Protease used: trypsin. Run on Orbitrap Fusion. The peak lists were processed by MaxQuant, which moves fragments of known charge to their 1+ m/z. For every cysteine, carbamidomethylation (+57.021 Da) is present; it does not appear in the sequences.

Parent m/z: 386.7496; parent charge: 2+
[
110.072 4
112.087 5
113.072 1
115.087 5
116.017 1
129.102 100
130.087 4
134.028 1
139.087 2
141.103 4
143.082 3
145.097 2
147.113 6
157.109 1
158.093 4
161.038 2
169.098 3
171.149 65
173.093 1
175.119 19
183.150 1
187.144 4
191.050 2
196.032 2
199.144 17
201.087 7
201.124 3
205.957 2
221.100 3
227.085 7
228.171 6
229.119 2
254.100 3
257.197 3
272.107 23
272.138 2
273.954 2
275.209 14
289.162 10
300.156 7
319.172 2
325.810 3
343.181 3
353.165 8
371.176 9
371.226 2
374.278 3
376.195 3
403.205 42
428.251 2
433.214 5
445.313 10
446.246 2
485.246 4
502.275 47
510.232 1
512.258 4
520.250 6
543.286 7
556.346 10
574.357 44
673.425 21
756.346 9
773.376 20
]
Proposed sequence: VVEAVKK
Estimated probability: 99%
PTMs: none; Calculated mass: 771.4854 Da; Explained intensity: 49%; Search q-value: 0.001; Measured neutral mass: 771.485 Da
Marked peaks:
129.102,y1-H2O
130.087,y1-NH3
147.113,y1
171.149,a2
199.144,b2
257.197,y2-H2O
275.209,y2
300.156,int VEA
374.278,y3
428.251,int EAVK
445.313,y4
556.346,y5-H2O
574.357,y5
673.425,y6